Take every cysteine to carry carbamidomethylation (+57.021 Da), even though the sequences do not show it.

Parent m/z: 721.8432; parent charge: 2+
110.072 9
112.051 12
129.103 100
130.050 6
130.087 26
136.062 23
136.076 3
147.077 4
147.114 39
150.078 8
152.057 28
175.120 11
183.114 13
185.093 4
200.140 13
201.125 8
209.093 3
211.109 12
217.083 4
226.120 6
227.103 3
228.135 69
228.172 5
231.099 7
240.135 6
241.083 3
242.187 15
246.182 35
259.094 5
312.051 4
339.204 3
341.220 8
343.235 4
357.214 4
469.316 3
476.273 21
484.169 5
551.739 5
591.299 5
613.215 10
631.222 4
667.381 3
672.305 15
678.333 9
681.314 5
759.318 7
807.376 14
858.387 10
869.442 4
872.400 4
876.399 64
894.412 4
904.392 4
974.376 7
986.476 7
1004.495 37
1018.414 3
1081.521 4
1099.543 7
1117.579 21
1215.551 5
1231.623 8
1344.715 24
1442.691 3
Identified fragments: {"147.114": "y1 +K", "246.182": "y2 +V", "476.273": "y4 +TE", "591.299": "y5 +D", "678.333": "y6 +S", "807.376": "y7 +E", "974.376": "y8 +S(+79.97)", "551.739": "y9++ +K", "1215.551": "y10 +L", "228.135": "b2 +LN", "341.220": "b3 +L", "469.316": "b4 +K", "129.103": "y1-H2O", "130.087": "y1-NH3", "228.172": "y2-H2O", "357.214": "y3-H2O", "876.399": "y8-H3PO4", "1004.495": "y9-H3PO4", "1117.579": "y10-H3PO4", "1231.623": "y11-H3PO4", "211.109": "b2-NH3", "667.381": "b6-H3PO4", "869.442": "b8-H3PO4", "200.140": "a2", "1442.691": "p", "217.083": "int ES", "231.099": "int TE", "242.187": "int LK"}
Proposed peptide: LNLKS(+79.97)ESDTEVK
Probability correct: 99%
Runners-up: none close
Monoisotopic mass: 1441.6702 Da
Share of listed intensity explained: 66%
Cleavages seen: 9 of 11
Source protein: Uncharacterized protein (A0A913X5L4)
Protein positions: 59-70
Taxon: Exaiptasia diaphana

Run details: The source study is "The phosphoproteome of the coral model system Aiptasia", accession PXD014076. The sample was sourced from Exaiptasia diaphana. Sample details: material: whole anemones; extract: TiO2 phosphopeptide enrichment after high pH fractionation. Proteolytic enzyme: trypsin. Fragment m/z values are singly charged equivalents where a charge could be assigned, and as recorded otherwise.